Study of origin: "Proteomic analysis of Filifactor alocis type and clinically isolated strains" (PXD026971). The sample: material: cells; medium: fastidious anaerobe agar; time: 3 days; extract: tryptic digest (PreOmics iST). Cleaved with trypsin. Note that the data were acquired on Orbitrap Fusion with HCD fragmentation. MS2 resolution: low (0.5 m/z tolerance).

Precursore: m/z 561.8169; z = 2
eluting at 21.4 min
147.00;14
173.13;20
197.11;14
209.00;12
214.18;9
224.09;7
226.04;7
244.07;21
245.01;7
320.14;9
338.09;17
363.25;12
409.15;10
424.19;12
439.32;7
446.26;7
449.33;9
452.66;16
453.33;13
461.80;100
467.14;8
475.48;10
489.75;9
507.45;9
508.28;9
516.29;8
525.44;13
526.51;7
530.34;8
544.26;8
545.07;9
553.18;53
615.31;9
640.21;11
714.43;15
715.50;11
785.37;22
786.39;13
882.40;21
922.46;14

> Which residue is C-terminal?
Lysine (K)

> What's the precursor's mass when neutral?
1121.619 Da = 2 × (m/z − 1.00728).

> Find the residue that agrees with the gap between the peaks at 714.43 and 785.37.
The difference is 70.94, which corresponds to alanine (A), residue mass 71.04.

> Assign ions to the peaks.
y1 147.00
y2 244.07
y5 516.29
y6 615.31
y7 714.43
y8 785.37
y9 922.46
y9++ 461.80
b3 338.09
b4 409.15
y2-H2O 226.04
b3-H2O 320.14
a2 173.13
parent-H2O++ 553.18
y8 iso1 786.39

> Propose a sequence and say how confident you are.
TVHAVVNGTPK - 99%

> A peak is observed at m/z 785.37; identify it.
It is y8 at m/z 785.37: the last 8 residues (AVVNGTPK), charge 1+.

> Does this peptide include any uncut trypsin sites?
There are none.